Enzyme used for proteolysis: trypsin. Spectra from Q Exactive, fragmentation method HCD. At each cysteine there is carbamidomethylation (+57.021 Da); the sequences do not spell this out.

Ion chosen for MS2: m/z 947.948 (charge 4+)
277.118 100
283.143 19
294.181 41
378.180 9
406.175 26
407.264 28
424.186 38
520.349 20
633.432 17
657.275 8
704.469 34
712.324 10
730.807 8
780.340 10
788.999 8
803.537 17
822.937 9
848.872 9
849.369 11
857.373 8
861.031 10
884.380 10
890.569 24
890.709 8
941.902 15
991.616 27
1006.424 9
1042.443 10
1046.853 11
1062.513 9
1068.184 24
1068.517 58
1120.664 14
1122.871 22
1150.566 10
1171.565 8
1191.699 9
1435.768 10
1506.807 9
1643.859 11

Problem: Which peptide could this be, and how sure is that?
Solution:
1. EFFYPVDREDSM[+15.9949]ETHFVHADEAETSVALLLFK - 0.99

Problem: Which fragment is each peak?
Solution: [(294.181, "y2"), (407.264, "y3"), (520.349, "y4"), (633.432, "y5"), (704.469, "y6"), (803.537, "y7"), (890.569, "y8"), (991.616, "y9"), (1120.664, "y10"), (1191.699, "y11"), (1435.768, "y13"), (1506.807, "y14"), (1643.859, "y15"), (1068.184, "y28³⁺"), (1171.565, "y30³⁺"), (277.118, "b2"), (424.186, "b3"), (406.175, "b3-H2O"), (712.324, "int PVDRED"), (1068.517, "y28³⁺ isotope")]

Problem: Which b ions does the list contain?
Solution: b2 and b3.